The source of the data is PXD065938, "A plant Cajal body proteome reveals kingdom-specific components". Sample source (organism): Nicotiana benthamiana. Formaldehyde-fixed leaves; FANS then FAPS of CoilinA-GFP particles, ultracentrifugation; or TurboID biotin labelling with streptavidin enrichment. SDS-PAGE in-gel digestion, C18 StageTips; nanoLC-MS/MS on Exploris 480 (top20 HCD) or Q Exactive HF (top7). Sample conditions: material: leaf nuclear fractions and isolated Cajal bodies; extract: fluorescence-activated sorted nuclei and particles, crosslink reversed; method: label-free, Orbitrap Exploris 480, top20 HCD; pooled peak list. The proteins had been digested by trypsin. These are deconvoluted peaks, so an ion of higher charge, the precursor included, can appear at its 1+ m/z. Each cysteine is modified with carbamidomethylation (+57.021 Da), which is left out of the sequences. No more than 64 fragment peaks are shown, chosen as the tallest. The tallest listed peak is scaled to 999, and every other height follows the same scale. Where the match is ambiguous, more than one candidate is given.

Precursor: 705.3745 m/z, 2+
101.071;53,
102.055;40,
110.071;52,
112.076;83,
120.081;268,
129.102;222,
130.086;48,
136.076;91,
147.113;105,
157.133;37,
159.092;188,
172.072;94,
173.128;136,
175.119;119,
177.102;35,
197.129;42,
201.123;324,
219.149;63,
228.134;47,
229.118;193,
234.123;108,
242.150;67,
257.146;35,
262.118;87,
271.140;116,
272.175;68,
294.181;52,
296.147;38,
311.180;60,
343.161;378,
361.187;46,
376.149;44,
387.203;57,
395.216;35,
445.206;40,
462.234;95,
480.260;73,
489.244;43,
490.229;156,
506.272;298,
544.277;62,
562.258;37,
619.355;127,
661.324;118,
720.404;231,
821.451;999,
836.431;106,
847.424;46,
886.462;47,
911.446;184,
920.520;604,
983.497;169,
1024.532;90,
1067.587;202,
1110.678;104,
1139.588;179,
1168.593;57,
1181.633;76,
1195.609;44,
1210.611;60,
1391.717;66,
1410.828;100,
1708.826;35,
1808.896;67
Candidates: no peptide assigned
Neutral mass: 1408.734 Da